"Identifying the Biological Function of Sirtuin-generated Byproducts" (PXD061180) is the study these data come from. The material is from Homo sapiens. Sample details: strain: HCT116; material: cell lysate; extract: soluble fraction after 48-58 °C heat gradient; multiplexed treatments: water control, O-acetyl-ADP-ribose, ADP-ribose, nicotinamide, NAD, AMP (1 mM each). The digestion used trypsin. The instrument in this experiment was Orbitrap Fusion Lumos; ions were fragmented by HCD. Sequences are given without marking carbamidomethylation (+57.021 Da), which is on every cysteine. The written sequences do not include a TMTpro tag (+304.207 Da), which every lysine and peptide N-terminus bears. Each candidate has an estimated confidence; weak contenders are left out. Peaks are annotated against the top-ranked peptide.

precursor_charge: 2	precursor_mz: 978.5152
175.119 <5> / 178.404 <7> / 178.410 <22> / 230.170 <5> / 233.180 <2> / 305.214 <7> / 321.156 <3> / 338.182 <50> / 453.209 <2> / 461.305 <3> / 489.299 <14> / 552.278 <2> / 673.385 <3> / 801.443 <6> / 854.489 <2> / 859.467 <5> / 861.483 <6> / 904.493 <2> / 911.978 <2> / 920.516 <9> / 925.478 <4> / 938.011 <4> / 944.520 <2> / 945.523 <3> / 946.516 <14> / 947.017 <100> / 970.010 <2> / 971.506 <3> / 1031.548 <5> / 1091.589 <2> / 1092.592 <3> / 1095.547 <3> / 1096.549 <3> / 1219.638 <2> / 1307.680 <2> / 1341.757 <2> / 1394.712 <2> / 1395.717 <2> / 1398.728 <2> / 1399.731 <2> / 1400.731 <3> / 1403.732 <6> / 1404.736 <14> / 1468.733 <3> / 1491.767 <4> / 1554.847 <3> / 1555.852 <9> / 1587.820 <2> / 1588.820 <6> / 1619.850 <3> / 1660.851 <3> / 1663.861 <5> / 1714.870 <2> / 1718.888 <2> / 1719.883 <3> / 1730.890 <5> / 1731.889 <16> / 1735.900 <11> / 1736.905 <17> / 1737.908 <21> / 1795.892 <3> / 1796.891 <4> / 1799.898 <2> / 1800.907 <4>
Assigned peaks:
* 175.12 = y1
* 338.18 = y2
* 453.21 = y3
* 552.28 = y4
* 861.48 = y7
* 489.30 = b2
* 673.39 = b4
* 801.44 = b5
* 1095.55 = b7
* 321.16 = y2-NH3
* 944.52 = y8-CH4SO
* 1091.59 = y9-CH4SO
* 1403.73 = y12-CH4SO
* 1031.55 = b7-CH4SO
* 1554.85 = b12-CH4SO
* 461.31 = a2
* 946.52 = p-CH4SO²⁺
* 970.01 = p-NH3²⁺
* 305.21 = tag ion
* 945.52 = y8-CH4SO M+1
* 1092.59 = y9-CH4SO M+1
* 1096.55 = b7 M+1
First choice: PSPSQFM(ox)PLVVDYR 99%
Mods: oxidation on M7; Formula: C83[13C]7H139N19[15N]2O25S; Calculated mass: 1955.0147 Da; Mass error: +0.6 ppm; Cleavages seen: 8 of 13; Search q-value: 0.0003; Protein match: Polyribonucleotide nucleotidyltransferase 1, mitochondrial (PNPT1, Q8TCS8); Residues: 90-103; Taxon: Homo sapiens; Order not fixed by the main ion series: P1-S2, P3-S4, F6-M7, P8-V10